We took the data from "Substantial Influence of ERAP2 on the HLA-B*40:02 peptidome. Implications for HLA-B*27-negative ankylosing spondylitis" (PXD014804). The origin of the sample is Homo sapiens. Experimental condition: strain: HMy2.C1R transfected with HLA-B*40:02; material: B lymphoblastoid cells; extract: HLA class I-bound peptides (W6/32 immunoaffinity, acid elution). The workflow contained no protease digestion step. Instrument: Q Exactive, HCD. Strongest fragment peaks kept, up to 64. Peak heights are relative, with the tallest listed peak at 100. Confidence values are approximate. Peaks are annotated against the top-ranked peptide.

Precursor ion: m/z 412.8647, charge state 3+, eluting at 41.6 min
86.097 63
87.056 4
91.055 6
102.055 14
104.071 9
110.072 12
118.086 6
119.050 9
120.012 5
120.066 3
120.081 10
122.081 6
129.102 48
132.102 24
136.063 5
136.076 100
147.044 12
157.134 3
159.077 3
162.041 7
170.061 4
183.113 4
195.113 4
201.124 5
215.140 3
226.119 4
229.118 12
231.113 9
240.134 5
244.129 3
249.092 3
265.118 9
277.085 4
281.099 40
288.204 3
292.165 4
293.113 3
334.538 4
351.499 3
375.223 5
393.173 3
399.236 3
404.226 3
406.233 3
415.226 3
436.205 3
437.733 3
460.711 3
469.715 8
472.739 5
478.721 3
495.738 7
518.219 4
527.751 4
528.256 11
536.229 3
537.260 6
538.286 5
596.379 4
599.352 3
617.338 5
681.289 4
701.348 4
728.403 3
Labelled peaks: 102.055 imm E, 118.086 y1, 136.076 imm Y, 229.118 y2-H2O, 265.118 a2, 293.113 b2, 375.223 y3, 415.226 y6++, 472.739 y7++, 518.219 b4-H2O, 528.256 y8-H2O++, 536.229 b4, 537.260 y8++, 538.286 y4, 681.289 b5-H2O, 701.348 y5
Likeliest peptide: YEDKYYKEV
Posterior probability: 0.99
Elemental formula: C58H81N11O19
Calculated mass: 1235.5710 Da
Mass error: +1.0 ppm
Bond coverage: 7 of 8
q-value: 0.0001
Protein: Midasin (MDN1, Q9NU22)
Location: 2766-2774